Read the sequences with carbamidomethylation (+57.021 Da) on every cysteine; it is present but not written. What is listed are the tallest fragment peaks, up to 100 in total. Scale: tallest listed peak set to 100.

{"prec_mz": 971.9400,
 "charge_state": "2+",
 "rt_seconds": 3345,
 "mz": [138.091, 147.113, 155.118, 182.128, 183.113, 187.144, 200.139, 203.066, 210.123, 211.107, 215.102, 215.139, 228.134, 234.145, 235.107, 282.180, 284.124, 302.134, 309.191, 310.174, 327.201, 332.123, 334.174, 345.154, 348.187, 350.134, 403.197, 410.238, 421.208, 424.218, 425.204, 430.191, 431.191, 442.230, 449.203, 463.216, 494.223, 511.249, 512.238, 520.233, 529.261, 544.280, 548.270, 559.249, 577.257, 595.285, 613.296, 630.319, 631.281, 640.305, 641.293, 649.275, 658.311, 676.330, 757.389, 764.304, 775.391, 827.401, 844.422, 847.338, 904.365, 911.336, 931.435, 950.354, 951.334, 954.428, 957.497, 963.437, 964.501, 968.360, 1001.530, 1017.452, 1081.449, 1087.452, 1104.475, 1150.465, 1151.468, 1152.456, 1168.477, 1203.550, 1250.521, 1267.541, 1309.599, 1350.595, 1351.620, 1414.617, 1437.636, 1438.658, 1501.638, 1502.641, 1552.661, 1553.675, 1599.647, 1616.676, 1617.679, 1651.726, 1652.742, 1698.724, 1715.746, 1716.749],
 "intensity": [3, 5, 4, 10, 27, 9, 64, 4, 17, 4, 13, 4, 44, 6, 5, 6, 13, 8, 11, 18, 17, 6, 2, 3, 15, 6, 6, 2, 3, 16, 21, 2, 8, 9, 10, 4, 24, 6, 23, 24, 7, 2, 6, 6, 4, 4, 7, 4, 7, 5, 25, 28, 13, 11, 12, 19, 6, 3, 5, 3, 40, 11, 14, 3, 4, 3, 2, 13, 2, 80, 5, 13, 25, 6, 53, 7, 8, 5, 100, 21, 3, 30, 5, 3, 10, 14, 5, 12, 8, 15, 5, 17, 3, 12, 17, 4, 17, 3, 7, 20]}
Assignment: QVVDSFVSLGM(ox)DEGDNSK
Confidence: very strong
Alternative assignments: nothing close
Modified residues: oxidation on M11
Molecular formula: C80H127N21O33S
Calculated monoisotopic mass: 1941.8626 Da
Error: +1.5 ppm
Backbone bonds with an ion: 16 of 17
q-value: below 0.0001
From protein: Cullin-1 (SMACR_07196, A0A8S8ZRM1)
Interpreted peaks:
mz,ion
147.113,y1
234.145,y2
348.187,y3
463.216,y4
520.233,y5
649.275,y6
764.304,y7
911.336,y8
968.360,y9
1081.449,y10
1168.477,y11
1267.541,y12
1414.617,y13
1501.638,y14
1616.676,y15
1715.746,y16
228.134,b2
327.201,b3
442.230,b4
529.261,b5
676.330,b6
775.391,b7
847.338,y8-CH4SO
904.365,y9-CH4SO
950.354,y9-H2O
951.334,y9-NH3
1017.452,y10-CH4SO
1104.475,y11-CH4SO
1150.465,y11-H2O
1151.468,y11-NH3
1203.550,y12-CH4SO
1250.521,y12-NH3
1599.647,y15-NH3
1698.724,y16-NH3
210.123,b2-H2O
211.107,b2-NH3
309.191,b3-H2O
310.174,b3-NH3
424.218,b4-H2O
425.204,b4-NH3
511.249,b5-H2O
512.238,b5-NH3
658.311,b6-H2O
757.389,b7-H2O
844.422,b8-H2O
957.497,b9-H2O
200.139,a2
963.437,p-NH3^2
203.066,int DS
215.102,int VD
235.107,int SF
284.124,int VDS-H2O
302.134,int VDS
332.123,int DSF-H2O
334.174,int SFV
350.134,int DSF
421.208,int SFVS
449.203,int VDSF
1617.679,y15 M+1

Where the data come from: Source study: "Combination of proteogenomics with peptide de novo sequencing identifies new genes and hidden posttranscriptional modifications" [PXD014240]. Material from Sordaria macrospora was analysed. Experimental condition: strain: R19027 (wild type); genotype: wild type; genome: PRJNA391581; material: mycelium; time: 7 days; medium: BMM liquid medium; method: trypsin digestion, pH 8. Protease used: trypsin.